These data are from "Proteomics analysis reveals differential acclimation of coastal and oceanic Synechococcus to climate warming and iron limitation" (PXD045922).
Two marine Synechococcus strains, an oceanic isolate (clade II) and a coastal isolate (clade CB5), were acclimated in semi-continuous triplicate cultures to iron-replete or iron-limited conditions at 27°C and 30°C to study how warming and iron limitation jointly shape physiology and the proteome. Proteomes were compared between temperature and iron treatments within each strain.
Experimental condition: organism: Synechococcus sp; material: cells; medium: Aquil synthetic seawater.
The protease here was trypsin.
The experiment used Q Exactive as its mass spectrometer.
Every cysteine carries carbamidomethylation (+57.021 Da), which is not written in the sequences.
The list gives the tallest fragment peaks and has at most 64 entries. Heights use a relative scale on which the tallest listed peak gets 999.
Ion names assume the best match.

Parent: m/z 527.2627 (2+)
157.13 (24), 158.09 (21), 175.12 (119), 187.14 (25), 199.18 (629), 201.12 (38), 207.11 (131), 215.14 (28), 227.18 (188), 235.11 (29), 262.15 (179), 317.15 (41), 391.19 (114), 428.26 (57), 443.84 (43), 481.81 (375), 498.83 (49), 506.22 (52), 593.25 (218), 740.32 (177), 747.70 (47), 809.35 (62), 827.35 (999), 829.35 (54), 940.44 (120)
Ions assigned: 175.12: y1, 262.15: y2, 391.19: y3, 506.22: y4, 593.25: y5, 740.32: y6, 827.35: y7, 940.44: y8, 227.18: b2, 158.09: y1-NH3, 809.35: y7-H2O, 199.18: a2, 201.12: internal-LS, 207.11: internal-SF-CO, 235.11: internal-SF
Likeliest peptide: LLSFSDESR (99%)
Mods: none
Precursor mass error: -2.8 ppm
Precursor neutral mass: 1052.511 Da
Stretches of unproven order: none